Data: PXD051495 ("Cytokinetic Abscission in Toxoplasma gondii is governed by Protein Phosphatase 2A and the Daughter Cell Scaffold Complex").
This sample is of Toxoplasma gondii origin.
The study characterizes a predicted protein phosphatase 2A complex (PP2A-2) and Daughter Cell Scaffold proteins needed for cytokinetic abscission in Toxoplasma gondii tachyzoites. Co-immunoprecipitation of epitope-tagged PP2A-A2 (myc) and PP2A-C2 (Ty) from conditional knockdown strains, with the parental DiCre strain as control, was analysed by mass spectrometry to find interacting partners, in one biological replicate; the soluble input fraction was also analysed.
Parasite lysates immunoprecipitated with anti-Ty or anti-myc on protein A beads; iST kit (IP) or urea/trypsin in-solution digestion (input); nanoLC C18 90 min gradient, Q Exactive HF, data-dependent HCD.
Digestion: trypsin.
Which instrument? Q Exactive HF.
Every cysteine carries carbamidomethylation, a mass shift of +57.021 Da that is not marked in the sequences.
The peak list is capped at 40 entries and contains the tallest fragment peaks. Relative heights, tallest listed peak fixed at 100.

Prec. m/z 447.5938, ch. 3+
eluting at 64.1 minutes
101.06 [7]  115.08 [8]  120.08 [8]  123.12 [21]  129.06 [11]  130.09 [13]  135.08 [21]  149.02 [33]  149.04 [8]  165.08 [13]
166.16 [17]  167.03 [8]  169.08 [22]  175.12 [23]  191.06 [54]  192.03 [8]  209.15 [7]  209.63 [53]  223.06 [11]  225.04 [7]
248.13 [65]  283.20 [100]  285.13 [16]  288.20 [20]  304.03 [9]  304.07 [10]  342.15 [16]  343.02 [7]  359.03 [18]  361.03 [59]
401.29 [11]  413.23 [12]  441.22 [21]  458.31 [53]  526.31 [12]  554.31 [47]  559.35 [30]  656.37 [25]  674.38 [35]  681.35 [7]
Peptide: FHGVLIDTGLLR
P(correct): 99%
Competing matches: none close
Chemical formula: C62H101N17O16
Mass error: -1.2 ppm
Bonds covered: 10 of 11
Protein: GMP synthase [glutamine-hydrolyzing] (TGME49_230450, A0A125YR57)
Protein positions: 295-306
Observed mass: 1339.760 Da
Fragment assignments:
| m/z | ion |
|---|---|
| 120.08 | immonium F |
| 175.12 | y(1)+ |
| 285.13 | b(2)+ |
| 288.20 | y(2)+ |
| 342.15 | b(3)+ |
| 401.29 | y(3)+ |
| 441.22 | b(4)+ |
| 458.31 | y(4)+ |
| 526.31 | a(5)+ |
| 554.31 | b(5)+ |
| 559.35 | y(5)+ |
| 656.37 | y(6)-H2O+ |
| 674.38 | y(6)+ |